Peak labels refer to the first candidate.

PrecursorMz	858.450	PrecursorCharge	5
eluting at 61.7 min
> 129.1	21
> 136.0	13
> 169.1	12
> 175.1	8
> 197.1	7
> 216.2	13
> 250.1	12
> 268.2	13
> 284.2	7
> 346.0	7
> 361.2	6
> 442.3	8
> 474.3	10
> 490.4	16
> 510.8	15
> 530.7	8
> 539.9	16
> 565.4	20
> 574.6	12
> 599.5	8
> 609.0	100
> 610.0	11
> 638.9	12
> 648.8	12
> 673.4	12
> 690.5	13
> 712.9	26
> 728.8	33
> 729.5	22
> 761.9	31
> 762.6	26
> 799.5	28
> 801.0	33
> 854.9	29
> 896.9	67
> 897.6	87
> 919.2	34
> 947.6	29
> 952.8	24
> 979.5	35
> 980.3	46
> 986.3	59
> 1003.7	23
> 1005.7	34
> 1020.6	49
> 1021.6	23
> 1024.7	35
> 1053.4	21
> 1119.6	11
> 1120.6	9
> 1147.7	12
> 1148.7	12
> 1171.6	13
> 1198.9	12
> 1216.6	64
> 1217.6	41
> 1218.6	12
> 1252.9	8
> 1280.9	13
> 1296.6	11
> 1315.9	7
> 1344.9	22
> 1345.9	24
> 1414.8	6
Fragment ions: 690.5 -> y6; 346.0 -> y6²⁺; 1020.6 -> y9; 510.8 -> y9²⁺; 1119.6 -> y10; 1216.6 -> y11; 609.0 -> y11²⁺; 1315.9 -> y12; 801.0 -> y15²⁺; 1053.4 -> y19²⁺; 565.4 -> b5; 947.6 -> b9; 474.3 -> b9²⁺; 530.7 -> b10²⁺; 1147.7 -> b11; 574.6 -> b11²⁺; 728.8 -> b20³⁺; 761.9 -> b21³⁺; 1198.9 -> b22²⁺; 799.5 -> b22³⁺; 896.9 -> b24³⁺; 1296.6 -> b36³⁺; 673.4 -> y6-NH3; 129.1 -> a1 or y1-H2O; 1003.7 -> y18²⁺ or y9-NH3; 1344.9 -> b24²⁺ or a13; 854.9 -> precursor-H2O⁵⁺; 136.0 -> immonium Y; 1021.6 -> y9+i; 1120.6 -> y10+i; 1217.6 -> y11+i
Ranking:
1. RLHSAPGLDLSKPLTAEMEHVLYEPSTVPVSQDSSNVRK: probable
Mods: none
Formula: C186H303N53O61S
Matched intensity: 54%
Backbone bonds with an ion: 14 of 38
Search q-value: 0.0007
From protein: Ubiquitin carboxyl-terminal hydrolase 54 (Usp54, Q8BL06)
Protein positions: 1309-1347
Measured neutral mass: 4287.214 Da
Order not shown by the fragments: R1-A5, P6-D9, K12-H20, Y23-E24, P25-T27, S31-D33, S34-N36, V37-K39

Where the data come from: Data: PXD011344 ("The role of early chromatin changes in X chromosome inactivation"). The sample comes from Mus musculus. Experimental condition: strain: TX1072 female embryonic stem cell line or derived clone; material: embryonic stem cell nuclear extract; extract: anti-FLAG immunoprecipitation, on-bead digest. The proteins were cleaved with trypsin. The measurements used Orbitrap Fusion as the mass spectrometer and HCD for fragmentation. Fragment m/z values are accurate only to about 0.5.